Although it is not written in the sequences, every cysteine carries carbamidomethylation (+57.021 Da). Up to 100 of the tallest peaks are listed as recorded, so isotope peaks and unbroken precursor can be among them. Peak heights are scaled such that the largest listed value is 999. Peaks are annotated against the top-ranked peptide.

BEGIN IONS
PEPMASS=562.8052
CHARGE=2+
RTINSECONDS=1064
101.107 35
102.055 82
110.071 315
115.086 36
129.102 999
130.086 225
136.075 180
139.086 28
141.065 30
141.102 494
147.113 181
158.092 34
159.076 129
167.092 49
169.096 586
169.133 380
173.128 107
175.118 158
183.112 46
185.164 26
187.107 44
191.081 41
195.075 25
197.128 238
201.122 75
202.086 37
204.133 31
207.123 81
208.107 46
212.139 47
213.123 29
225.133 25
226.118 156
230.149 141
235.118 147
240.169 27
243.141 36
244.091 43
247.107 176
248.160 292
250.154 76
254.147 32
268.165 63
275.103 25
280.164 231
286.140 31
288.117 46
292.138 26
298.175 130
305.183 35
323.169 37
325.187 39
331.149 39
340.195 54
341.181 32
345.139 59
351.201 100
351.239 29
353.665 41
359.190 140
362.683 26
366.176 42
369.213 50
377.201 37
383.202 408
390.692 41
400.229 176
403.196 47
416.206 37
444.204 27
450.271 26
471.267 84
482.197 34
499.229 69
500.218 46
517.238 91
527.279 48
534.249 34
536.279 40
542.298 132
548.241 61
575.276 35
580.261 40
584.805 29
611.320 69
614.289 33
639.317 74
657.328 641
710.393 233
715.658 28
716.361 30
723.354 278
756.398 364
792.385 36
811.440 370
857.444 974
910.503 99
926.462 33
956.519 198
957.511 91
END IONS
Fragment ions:
- y8, 857.444
- y6, 657.328
- b2, 169.096
- a2, 141.102
- y3-NH3, 383.202
- y7, 756.398
- PVT-H2O internal, 280.164
- y9, 956.519
- y3, 400.229
- y1, 175.118
- y5, 542.298
- PVT internal, 298.175
- b4-H2O, 351.201
- y4, 471.267
- b3-H2O, 250.154
- y6-H2O, 639.317
- b3, 268.165
- b4, 369.213
- y1-NH3, 158.092
- VS(fo)A internal, 286.140
- a3, 240.169
- b5-H2O, 450.271
Best hit: APVTVS(fo)AAPQR
How sure: fairly confident
Other contenders: n/a
PTMs: formylation on S6 | Monoisotopic mass: 1123.5986 Da | Error: -2.4 ppm | Cleavages seen: 8 of 10 | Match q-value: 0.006 | Protein: MvaT DNA-binding domain-containing protein (PA2667, Q9I0H1) | Position in protein: 62-72 | Neutral mass: 1123.596 Da | Order not fixed by the main ion series: A1-P2, P9-Q10

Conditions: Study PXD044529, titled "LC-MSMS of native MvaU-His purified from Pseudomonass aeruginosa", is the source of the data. Origin (species): Pseudomonas aeruginosa PAO1. Recorded for this sample: strain: MPAO1 mvaU-His; material: purified MvaU-His protein (gel band). Peptides were produced with trypsin as the protease. The data come from Q Exactive.